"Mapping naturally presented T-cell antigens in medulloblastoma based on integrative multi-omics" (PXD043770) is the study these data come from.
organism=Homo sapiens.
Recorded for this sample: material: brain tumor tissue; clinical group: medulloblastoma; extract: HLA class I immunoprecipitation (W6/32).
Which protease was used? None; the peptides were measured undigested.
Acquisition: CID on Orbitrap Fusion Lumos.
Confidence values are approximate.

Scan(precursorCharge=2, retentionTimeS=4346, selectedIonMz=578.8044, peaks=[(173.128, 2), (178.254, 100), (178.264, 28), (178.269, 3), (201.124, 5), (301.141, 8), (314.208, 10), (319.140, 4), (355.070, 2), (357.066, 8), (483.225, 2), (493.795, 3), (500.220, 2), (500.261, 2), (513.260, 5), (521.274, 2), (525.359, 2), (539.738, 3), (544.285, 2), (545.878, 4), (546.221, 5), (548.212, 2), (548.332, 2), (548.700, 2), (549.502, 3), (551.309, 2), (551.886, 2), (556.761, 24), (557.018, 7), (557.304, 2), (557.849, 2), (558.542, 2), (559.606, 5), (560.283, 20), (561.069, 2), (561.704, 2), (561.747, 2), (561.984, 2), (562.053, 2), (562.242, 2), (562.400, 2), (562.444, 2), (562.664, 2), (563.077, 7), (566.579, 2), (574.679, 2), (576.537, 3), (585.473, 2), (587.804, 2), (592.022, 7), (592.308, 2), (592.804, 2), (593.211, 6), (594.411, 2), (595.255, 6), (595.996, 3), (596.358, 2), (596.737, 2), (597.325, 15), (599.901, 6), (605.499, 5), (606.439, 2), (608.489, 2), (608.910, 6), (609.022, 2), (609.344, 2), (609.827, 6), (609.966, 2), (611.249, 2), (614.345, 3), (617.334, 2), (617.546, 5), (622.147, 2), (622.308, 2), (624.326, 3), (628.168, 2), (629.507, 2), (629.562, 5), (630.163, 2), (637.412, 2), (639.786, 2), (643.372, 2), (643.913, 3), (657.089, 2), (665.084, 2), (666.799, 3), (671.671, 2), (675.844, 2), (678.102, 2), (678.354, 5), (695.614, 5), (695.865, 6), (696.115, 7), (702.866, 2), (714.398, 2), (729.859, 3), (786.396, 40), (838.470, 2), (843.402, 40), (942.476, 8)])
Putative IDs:
* TVLPGEIQNW (0.85)
* something unlisted (0.15)
Modifications: none
Theoretical neutral mass: 1155.5924 Da
Precursor error: +1.6 ppm
Cleavages seen: 4 of 9
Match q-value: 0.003
Neutral mass: 1155.594 Da
Order not fixed by the main ion series: T1-V2, P4-E6, I7-Q8, N9-W10
Peak identities: 319.140: y2 | 560.283: y4 | 843.402: y7 | 201.124: b2 | 314.208: b3 | 597.325: b6 | 838.470: b8 | 173.128: a2